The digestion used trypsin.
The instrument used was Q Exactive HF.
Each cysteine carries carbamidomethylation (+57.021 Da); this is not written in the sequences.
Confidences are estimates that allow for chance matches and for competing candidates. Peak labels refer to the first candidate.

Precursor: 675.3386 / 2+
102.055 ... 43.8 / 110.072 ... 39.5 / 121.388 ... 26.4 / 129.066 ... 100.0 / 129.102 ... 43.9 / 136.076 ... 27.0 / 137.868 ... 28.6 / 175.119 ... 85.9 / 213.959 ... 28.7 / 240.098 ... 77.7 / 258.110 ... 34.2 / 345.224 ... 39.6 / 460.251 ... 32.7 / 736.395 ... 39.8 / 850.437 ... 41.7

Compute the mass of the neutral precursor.
It comes to 1348.663 Da, via (m/z − 1.00728) × 2.

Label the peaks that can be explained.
{"a1": 102.055, "imm(Y)": 136.076, "y1": 175.119, "b2-H2O": 240.098, "b2": 258.110, "y3": 345.224, "y4": 460.251, "y6": 736.395, "y7": 850.437}

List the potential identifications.
EQLENYLDVAR - 99%

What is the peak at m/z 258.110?
m/z 258.110 corresponds to b2, i.e. the first 2 residues (EQ), charge 1+.

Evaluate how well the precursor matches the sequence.
The theoretical value, m/z 675.3384, yields a relative error of +0.3 ppm.

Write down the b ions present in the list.
b2.

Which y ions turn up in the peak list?
y1, y3, y4, y6 and y7.